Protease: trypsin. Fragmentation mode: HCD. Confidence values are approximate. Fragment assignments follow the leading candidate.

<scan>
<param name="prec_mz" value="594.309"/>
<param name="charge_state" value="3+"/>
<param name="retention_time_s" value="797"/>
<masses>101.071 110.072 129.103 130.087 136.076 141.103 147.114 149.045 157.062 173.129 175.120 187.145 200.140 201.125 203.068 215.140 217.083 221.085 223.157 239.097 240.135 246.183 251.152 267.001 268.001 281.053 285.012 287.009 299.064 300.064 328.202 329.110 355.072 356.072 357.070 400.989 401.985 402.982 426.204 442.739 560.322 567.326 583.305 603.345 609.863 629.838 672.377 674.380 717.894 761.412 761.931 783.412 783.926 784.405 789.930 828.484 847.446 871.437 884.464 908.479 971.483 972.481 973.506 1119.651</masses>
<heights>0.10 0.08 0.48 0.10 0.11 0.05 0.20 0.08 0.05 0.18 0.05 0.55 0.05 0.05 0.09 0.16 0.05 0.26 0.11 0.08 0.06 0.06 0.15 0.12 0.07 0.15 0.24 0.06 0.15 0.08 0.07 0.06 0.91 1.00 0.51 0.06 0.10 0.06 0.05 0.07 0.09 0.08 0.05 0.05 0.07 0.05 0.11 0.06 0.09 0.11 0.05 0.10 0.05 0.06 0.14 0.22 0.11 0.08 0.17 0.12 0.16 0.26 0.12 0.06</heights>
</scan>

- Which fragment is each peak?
  129.103 y1-H2O, 130.087 y1-NH3, 136.076 Imm-Y, 147.114 y1, 173.129 y3++, 203.068 b2, 246.183 y2, 329.110 b4-H2O, 560.322 y9++, 603.345 y5, 609.863 y10++, 674.380 y11++, 717.894 y12++, 761.412 y13++, 789.930 y14++, 828.484 y7, 847.446 y15++, 1119.651 y9

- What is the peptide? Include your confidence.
  1. SN[Deamidated]GSSEVYKPKEEVVK [very high, 99%]

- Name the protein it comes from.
  Small ribosomal subunit protein uS11m (MRPS18, P42847), residues 60 to 75.

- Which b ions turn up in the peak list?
  b2.

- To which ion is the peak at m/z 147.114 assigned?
  The ion y1 accounts for m/z 147.114: the last residue (K), charge 1+.